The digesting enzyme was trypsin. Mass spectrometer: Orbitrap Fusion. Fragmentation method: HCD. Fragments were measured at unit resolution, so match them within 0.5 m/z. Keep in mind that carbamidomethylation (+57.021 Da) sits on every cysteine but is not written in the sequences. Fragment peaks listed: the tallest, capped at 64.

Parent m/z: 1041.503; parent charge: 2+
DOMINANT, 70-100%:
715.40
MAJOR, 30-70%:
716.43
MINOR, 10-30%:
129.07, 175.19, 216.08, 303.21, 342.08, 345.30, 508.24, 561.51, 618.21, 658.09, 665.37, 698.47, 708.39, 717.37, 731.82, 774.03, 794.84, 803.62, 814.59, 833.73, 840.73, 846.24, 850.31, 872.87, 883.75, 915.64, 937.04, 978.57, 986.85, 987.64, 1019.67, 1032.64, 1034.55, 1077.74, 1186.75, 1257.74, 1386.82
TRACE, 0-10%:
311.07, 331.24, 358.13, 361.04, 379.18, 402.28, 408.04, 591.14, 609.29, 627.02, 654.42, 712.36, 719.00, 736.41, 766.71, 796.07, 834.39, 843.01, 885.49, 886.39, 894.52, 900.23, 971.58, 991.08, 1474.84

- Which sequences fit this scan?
  TNYTESEAEAATVPGMVGVR
How sure: probable, 90%
Not ruled out: nothing close

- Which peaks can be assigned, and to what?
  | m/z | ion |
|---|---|
| 175.19 | y1 |
| 216.08 | b2 |
| 331.24 | y3 |
| 379.18 | b3 |
| 561.51 | y5 |
| 609.29 | b5 |
| 618.21 | y6 |
| 698.47 | y7-NH3 |
| 715.40 | y7 |
| 716.43 | y7 iso1 |
| 814.59 | y8 |
| 915.64 | y9 |
| 986.85 | y10 |
| 991.08 | y19++ |
| 1032.64 | precursor-H2O++ |
| 1186.75 | y12 |
| 1257.74 | y13 |
| 1386.82 | y14 |

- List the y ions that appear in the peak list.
  y1, y3, y5, y6, y7, y8, y9, y10, y12, y13, y14 and y19.